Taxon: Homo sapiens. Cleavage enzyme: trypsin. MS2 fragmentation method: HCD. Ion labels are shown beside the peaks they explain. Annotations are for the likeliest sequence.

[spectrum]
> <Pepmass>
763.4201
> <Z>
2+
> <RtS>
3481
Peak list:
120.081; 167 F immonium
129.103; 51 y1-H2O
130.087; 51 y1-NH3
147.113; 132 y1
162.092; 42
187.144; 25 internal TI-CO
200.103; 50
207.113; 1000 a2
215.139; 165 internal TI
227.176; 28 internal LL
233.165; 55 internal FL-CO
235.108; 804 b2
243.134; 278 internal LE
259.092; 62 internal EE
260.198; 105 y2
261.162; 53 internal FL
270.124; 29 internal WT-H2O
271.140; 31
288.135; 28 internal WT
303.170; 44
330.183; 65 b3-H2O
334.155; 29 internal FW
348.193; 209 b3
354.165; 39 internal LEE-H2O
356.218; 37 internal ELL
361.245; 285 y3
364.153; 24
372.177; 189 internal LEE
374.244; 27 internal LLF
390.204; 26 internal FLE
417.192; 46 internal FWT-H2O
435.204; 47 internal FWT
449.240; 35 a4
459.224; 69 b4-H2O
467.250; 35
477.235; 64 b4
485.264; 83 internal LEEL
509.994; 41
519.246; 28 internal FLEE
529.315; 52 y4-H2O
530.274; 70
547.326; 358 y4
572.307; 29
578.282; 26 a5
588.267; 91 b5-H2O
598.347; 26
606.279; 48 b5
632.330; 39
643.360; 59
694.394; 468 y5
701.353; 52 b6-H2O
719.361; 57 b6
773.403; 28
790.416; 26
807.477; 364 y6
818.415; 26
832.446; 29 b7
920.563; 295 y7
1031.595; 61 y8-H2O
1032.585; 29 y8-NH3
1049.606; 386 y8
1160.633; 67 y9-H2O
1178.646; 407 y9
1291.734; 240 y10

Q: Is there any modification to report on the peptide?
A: None.

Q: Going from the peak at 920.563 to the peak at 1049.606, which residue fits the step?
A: The distance between the peaks is 129.043, which fits the residue mass of glutamate (E), 129.043.

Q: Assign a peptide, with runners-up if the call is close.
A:
- SFLEELLFWTIK: confident, 99%

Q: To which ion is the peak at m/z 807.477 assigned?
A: m/z 807.477 is labelled y6, which refers to the last 6 residues (LFWTIK), charge 1+.

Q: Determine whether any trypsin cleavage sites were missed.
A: No missed sites.

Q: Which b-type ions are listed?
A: b2, b3, b4, b5, b6 and b7.

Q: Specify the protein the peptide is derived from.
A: E3 ubiquitin-protein ligase UBR3 (UBR3, Q6ZT12), residues 380 to 391.